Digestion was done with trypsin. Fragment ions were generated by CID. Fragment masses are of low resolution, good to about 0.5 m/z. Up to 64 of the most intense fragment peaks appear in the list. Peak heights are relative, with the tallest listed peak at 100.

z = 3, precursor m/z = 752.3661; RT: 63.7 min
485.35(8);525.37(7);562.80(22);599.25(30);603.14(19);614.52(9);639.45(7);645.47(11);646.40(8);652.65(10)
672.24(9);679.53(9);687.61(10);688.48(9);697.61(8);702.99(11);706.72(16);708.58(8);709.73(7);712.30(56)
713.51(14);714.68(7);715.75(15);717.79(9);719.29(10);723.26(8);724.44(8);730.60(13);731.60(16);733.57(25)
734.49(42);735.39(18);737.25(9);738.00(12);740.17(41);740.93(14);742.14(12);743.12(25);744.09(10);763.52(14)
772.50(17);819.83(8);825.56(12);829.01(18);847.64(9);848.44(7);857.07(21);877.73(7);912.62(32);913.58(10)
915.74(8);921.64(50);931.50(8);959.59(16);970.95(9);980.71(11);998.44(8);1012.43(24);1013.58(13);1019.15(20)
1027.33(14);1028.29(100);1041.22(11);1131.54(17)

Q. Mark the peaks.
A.
y3 485.35
y4 599.25
y5 712.30
y6 825.56
y7 912.62
y8 1027.33
y9++ 562.80
y14++ 857.07
y15++ 921.64
y16++ 970.95
y17++ 1028.29
b10 1131.54
b12++ 672.24
b13++ 715.75
b14++ 772.50
b15++ 829.01
b17++ 959.59
b18++ 1041.22
b5-H2O 525.37
y7 isotope 913.58

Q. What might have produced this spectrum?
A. TVNVETEDKDPDSILNFYR 99%

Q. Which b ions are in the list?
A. b10, b12, b13, b14, b15, b17 and b18.